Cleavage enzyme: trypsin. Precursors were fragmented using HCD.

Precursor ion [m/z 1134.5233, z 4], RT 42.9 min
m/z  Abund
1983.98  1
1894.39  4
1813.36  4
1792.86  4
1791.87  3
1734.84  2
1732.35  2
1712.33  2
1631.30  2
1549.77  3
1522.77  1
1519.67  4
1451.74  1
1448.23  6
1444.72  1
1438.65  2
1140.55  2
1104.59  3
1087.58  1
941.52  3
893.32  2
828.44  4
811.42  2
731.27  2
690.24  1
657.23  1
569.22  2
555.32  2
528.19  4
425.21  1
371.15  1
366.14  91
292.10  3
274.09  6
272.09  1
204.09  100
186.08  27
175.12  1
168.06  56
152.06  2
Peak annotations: 175.12 y1 +R, 425.21 y3 +SY, 828.44 b8, 941.52 b9 +L, 1104.59 b10 +Y, 1444.72 b14, 272.09 b3-H2O, 371.15 b4-H2O, 811.42 b8-NH3, 168.06 oxonium HexNAc-2H2O, 186.08 oxonium HexNAc-H2O, 204.09 oxonium HexNAc, 274.09 oxonium NeuAc-H2O, 292.10 oxonium NeuAc, 366.14 oxonium HexHexNAc, 528.19 oxonium Hex2HexNAc, 657.23 oxonium HexHexNAcNeuAc, 1448.23 Y1^2, 1549.77 Y2^2
Suggested sequence: SDSVILNVLYGPDAPTISPLNTSYR with an N-glycan of about 1841 Da, composition not settled, taking the precursor as the M+2 isotope peak
Confidence: high
Neutral mass: 4534.064 Da